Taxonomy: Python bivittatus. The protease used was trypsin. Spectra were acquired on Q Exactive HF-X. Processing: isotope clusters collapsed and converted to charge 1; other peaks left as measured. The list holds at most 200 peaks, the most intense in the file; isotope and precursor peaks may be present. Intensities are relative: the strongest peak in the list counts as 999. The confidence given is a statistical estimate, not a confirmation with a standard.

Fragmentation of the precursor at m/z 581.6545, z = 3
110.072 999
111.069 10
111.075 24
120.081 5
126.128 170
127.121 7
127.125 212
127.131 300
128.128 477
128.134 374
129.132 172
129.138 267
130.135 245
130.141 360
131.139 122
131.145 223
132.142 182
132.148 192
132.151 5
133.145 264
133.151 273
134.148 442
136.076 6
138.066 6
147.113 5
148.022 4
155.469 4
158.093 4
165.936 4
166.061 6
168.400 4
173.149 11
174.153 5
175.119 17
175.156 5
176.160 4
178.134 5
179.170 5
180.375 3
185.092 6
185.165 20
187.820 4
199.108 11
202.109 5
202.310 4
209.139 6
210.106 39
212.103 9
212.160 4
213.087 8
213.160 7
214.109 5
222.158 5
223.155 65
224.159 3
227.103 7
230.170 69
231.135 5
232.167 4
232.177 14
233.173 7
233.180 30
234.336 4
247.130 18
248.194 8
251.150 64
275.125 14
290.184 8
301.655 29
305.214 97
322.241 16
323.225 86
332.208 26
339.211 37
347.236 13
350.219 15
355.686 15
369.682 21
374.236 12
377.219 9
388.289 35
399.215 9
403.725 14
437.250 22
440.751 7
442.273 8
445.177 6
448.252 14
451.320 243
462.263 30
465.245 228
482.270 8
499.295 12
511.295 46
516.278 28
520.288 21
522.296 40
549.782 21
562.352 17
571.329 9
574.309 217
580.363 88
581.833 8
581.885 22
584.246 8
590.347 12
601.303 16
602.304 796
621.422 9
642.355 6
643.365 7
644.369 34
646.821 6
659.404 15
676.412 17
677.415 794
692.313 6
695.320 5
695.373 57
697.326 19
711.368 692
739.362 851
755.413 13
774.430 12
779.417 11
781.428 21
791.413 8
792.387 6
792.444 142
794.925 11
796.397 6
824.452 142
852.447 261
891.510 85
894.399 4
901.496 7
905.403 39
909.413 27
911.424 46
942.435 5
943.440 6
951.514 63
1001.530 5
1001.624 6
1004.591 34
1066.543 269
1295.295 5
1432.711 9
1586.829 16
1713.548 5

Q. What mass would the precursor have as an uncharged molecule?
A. 1741.942 Da, i.e. (m/z − 1.00728) × 3.

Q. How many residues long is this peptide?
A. Its length is 9 residues.

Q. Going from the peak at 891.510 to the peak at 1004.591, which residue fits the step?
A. With a residue mass of 113.084, leucine or isoleucine (L/I) matches the gap of 113.081.

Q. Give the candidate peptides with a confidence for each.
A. (+304.21)-C(+57.02)HHLVDPEK(+304.21) [very high]

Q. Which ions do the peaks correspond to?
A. 110.072 = imm(H); 111.075 = imm(H) iso1; 126.128 = reporter ion; 127.121 = reporter ion; 127.125 = reporter ion; 127.131 = reporter ion; 128.128 = reporter ion; 128.134 = reporter ion; 129.132 = reporter ion; 129.138 = reporter ion; 130.135 = reporter ion; 130.141 = reporter ion; 131.139 = reporter ion; 131.145 = reporter ion; 132.142 = reporter ion; 132.148 = reporter ion; 132.151 = reporter ion; 133.145 = reporter ion; 133.151 = reporter ion; 134.148 = reporter ion; 185.092 = internal DP-CO; 185.165 = internal LV-CO; 199.108 = internal PE-CO; 213.087 = internal DP; 213.160 = internal LV; 223.155 = internal HL-CO; 224.159 = internal HL-CO iso1; 227.103 = internal PE; 247.130 = internal HH-CO; 251.150 = internal HL; 275.125 = internal HH; 301.655 = b2++; 305.214 = whole tag; 339.211 = y3++; 350.219 = internal HLV; 437.250 = a1+; 451.320 = y1+; 465.245 = b1+; 562.352 = y2-H2O+; 571.329 = y7++; 574.309 = a2+; 602.304 = b2+; 646.821 = b8++; 659.404 = y3-H2O+; 677.415 = y3+; 711.368 = a3+; 739.362 = b3+; 774.430 = y4-H2O+; 792.444 = y4+; 824.452 = a4+; 852.447 = b4+; 891.510 = y5+; 951.514 = b5+; 1004.591 = y6+; 1066.543 = b6+

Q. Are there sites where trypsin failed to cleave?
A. No, none.

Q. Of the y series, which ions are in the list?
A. y1, y3, y4, y5, y6 and y7.

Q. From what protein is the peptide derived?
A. von Willebrand factor (LOC103056886, A0A9F2R1E8), residues 233 to 241.